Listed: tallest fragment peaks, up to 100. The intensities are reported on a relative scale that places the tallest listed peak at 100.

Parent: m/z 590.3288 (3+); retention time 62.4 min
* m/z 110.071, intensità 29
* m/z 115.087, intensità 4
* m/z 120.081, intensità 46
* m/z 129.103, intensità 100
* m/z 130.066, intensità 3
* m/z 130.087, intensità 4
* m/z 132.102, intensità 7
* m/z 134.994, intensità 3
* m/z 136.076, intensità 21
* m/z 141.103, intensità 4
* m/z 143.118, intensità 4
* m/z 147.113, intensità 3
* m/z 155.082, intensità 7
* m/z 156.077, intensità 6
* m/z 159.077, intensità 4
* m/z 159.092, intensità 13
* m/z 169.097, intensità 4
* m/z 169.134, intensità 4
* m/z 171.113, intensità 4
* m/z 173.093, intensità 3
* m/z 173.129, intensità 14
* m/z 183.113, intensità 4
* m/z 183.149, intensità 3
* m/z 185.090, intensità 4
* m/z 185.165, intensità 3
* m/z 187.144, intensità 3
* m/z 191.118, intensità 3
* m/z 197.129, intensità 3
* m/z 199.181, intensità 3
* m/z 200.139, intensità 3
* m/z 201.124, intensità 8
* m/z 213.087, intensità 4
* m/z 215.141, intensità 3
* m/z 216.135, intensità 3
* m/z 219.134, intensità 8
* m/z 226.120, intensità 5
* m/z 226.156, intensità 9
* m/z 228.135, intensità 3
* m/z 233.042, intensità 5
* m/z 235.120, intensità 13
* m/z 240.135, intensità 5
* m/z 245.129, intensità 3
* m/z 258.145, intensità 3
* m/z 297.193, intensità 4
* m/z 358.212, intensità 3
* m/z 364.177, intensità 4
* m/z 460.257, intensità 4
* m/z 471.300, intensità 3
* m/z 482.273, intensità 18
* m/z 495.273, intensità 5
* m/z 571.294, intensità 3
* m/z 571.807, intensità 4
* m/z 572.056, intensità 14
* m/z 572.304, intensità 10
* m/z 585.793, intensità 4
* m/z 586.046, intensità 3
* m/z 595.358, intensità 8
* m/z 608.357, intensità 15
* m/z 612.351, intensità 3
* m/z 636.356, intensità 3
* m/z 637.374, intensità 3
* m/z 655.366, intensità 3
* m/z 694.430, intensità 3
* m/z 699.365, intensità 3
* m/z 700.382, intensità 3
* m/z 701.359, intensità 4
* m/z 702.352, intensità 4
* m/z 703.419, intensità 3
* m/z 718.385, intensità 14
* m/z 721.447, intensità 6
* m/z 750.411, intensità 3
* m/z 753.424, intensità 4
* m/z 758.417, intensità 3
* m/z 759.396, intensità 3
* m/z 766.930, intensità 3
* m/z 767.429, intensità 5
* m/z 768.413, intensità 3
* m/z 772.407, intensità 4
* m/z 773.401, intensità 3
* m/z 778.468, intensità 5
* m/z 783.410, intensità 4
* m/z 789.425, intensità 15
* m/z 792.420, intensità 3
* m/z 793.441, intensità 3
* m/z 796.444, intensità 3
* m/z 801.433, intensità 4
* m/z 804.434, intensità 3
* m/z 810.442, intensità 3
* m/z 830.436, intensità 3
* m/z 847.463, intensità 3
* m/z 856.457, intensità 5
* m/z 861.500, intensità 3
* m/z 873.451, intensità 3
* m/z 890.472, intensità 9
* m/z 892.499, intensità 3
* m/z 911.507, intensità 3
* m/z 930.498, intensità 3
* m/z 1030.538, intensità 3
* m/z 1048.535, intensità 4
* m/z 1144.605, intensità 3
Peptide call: HPFLLLGTTANRTQSL 0.99
Precursor error: +0.8 ppm | Matched intensity: 36% | Backbone bonds with an ion: 10 of 15 | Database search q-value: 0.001 | Organism: Homo sapiens | Precursor neutral mass: 1767.965 Da | Order taken from the database: H1-P2, F3-L4, N11-Q14
Peak labels:
imm(F)	120.081
imm(H)	110.071
b5	608.357
y7	789.425
y6	718.385
b2	235.120
y11-H2O++	572.304
y8	890.472
y2	219.134
y2-H2O	201.124
y1	132.102
b6	721.447
b14-H2O++ isotope	767.429
b4	495.273
b7	778.468
y6-NH3	701.359
b3-H2O	364.177
y10	1048.535
PFL internal	358.212
y8-NH3	873.451
b14-H2O++	766.930
b8-H2O	861.500
y10-H2O	1030.538
y6-H2O	700.382
PFLL internal	471.300
y11-NH3	1144.605
b15-H2O++	810.442

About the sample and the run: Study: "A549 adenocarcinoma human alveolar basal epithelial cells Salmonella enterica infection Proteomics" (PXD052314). Species listed for the study: Escherichia coli and Homo sapiens. The sample: strain: A549; material: cells. Take into account that no protease digestion was applied to these peptides. Fragmentation by HCD; spectra measured on Orbitrap Exploris 480.